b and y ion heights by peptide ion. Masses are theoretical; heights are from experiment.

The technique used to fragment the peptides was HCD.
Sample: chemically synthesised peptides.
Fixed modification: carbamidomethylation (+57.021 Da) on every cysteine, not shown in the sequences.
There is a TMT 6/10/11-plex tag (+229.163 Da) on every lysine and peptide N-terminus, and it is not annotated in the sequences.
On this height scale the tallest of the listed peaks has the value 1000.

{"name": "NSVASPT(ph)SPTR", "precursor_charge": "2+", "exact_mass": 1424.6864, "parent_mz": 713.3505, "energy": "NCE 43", "mz": [175.12, 344.21, 373.22, 431.25, 460.25, 530.31, 601.35, 688.38], "intensity": [810, 410, 220, 710, 340, 600, 1000, 940], "label": ["y1", "b1", "y3", "b2", "y4", "b3", "b4", "b5"]}

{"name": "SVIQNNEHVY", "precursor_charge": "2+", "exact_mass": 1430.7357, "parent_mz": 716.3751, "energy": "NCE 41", "mz": [182.08, 281.15, 317.20, 416.27, 418.21, 529.35, 576.30, 657.41, 771.46, 885.50, 1014.54], "intensity": [30, 30, 310, 840, 50, 1000, 50, 730, 520, 500, 510], "label": ["y1", "y2", "b1", "b2", "y3", "b3", "b8^2+", "b4", "b5", "b6", "b7"]}

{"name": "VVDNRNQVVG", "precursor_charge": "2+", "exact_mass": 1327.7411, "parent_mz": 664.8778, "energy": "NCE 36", "mz": [175.11, 329.24, 407.24, 428.31, 464.26, 528.29, 543.33, 577.83, 627.36, 657.38, 672.38, 786.42, 901.45, 1000.52], "intensity": [70, 310, 140, 170, 190, 320, 900, 290, 310, 180, 40, 1000, 80, 230], "label": ["y2", "b1", "b5^2+", "b2", "b6^2+", "b7^2+", "b3", "b8^2+", "b9^2+", "b4", "y6", "y7", "y8", "y9"]}

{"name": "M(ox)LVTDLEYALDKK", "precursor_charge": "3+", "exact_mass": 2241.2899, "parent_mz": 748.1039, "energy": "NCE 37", "mz": [367.27, 376.28, 377.21, 424.78, 481.33, 490.29, 516.84, 589.36, 598.38, 662.90, 690.41, 719.44, 733.53, 776.95, 805.43, 827.48, 848.56, 877.01, 918.52, 933.55, 961.64, 1032.68, 1047.56, 1195.75, 1210.62, 1324.79, 1394.74, 1437.87, 1509.77, 1552.90, 1653.95, 1867.03], "intensity": [1000, 200, 120, 80, 140, 80, 120, 80, 270, 70, 70, 460, 200, 160, 150, 220, 170, 180, 50, 180, 140, 130, 100, 110, 20, 50, 10, 20, 30, 20, 30, 20], "label": ["y2^2+", "y1", "b1", "y3^2+", "y4^2+", "b2", "y5^2+", "b3", "y6^2+", "y7^2+", "b4", "y8^2+", "y2", "y9^2+", "b5", "y10^2+", "y3", "y11^2+", "b6", "y12^2+", "y4", "y5", "b7", "y6", "b8", "y7", "b10", "y8", "b11", "y9", "y10", "b12"]}

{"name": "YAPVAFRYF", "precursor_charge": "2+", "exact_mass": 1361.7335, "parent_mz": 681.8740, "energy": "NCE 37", "mz": [166.09, 329.15, 393.23, 464.27, 485.25, 517.80, 561.32, 599.33, 632.32, 660.39, 703.36, 731.43, 802.42, 878.50, 899.48, 970.51], "intensity": [80, 180, 870, 1000, 90, 520, 130, 50, 40, 740, 90, 890, 60, 220, 790, 510], "label": ["y1", "y2", "b1", "b2", "y3", "b7^2+", "b3", "b8^2+", "y4", "b4", "y5", "b5", "y6", "b6", "y7", "y8"]}

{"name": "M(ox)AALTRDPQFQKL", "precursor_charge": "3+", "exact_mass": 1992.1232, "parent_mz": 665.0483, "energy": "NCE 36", "mz": [132.10, 377.21, 382.75, 445.26, 448.24, 489.36, 495.30, 502.77, 519.28, 552.82, 615.33, 617.42, 630.87, 632.36, 681.39, 688.86, 733.41, 737.93, 764.49, 773.45, 808.97, 892.55, 989.60, 1004.54, 1104.63], "intensity": [35, 228, 35, 88, 105, 614, 281, 912, 158, 35, 35, 509, 333, 228, 105, 18, 53, 123, 509, 316, 912, 88, 1000, 35, 105], "label": ["y1", "b1", "y4^2+", "b6^2+", "b2", "y2", "y6^2+", "b7^2+", "b3", "y7^2+", "b9^2+", "y3", "y8^2+", "b4", "y9^2+", "b10^2+", "b5", "y10^2+", "y4", "y11^2+", "y12^2+", "y5", "y6", "b7", "y7"]}

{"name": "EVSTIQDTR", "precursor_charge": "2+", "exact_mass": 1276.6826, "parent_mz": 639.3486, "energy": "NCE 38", "mz": [175.12, 276.17, 359.21, 458.28, 545.31, 646.36, 759.45, 820.42, 887.50, 919.48, 1002.53], "intensity": [100, 1000, 150, 60, 30, 70, 30, 10, 10, 20, 70], "label": ["y1", "y2", "b1", "b2", "b3", "b4", "b5", "y7", "b6", "y8", "b7"]}